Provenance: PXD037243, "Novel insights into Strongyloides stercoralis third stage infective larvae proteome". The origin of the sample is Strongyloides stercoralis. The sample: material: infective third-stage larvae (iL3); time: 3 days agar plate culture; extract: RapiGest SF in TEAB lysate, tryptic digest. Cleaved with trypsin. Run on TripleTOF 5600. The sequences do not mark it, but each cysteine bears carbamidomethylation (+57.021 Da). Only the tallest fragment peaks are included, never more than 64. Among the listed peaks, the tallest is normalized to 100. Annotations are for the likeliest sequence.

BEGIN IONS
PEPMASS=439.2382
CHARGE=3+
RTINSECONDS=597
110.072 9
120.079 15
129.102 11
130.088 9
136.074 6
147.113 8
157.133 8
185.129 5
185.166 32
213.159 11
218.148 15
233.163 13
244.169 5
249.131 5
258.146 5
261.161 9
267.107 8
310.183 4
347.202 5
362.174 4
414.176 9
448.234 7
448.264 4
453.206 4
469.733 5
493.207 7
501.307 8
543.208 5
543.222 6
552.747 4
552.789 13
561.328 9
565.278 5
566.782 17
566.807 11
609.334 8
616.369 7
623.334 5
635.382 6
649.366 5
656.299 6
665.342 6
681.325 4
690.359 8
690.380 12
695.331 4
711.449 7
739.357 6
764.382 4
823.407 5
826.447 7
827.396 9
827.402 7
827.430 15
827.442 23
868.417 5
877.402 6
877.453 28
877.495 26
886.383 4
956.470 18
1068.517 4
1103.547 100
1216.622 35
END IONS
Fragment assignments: 147.113 y1, 218.148 y2, 448.234 y4, 561.328 y5, 690.359 y6, 827.430 y7, 956.470 y8, 1103.547 y9, 1216.622 y10, 213.159 b2, 129.102 y1-H2O, 130.088 y1-NH3, 469.733 y8-H2O²⁺, 185.166 a2, 233.163 int IF-CO, 261.161 int IF, 267.107 int EH, 414.176 int FEH, 543.222 int FEHE, 110.072 H immonium, 120.079 F immonium
Likeliest peptide: VIFEHELTEAK
Match probability: 99%
Calculated monoisotopic mass: 1314.6820 Da
Error: +8.2 ppm
Matched intensity: 52%
Cleavages seen: 9 of 10
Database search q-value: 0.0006
Protein match: Intermediate filament protein A (A0A0K0DTC5)
Location: 121-131
Precursor neutral mass: 1314.693 Da
Residues the ladder does not order: T8-E9